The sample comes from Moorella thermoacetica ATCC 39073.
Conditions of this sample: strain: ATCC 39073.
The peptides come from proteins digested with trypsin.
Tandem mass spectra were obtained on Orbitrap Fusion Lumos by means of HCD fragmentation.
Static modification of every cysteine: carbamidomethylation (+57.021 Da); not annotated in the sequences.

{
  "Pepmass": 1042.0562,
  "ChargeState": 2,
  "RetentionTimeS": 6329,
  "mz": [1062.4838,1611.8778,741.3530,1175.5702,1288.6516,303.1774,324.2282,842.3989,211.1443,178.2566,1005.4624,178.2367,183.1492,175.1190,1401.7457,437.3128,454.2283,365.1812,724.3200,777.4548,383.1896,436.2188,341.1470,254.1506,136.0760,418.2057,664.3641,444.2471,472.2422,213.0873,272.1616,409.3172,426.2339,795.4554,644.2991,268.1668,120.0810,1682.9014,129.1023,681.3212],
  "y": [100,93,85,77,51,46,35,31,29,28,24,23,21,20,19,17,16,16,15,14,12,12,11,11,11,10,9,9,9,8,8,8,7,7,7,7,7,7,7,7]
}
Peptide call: EGITAPLLILGYTPPEDAGR (confidence 99%)
Mods: none | Chemical formula: C94H151N23O30 | Calculated monoisotopic mass: 2082.0997 Da | Intensity explained: 84% | Backbone bonds with an ion: 13 of 19 | Observed mass: 2082.098 Da | Residues whose order the peaks leave open: E1-T4, P6-L7, P15-E16, A18-G19
Matched peaks:
y1	175.12
y3	303.18
y4	418.21
y6	644.30
y7	741.35
y8	842.40
y9	1005.46
y10	1062.48
y11	1175.57
y12	1288.65
y13	1401.75
y15	1611.88
y16	1682.90
b5	472.24
b8	795.46
y7-17	724.32
b4-18	383.19
b5-18	454.23
b7-18	664.36
b8-18	777.45
a3	272.16
a5	444.25
internal PL-28	183.15
internal PL	211.14
internal PLL	324.23
internal PLLI	437.31
Imm-Y	136.08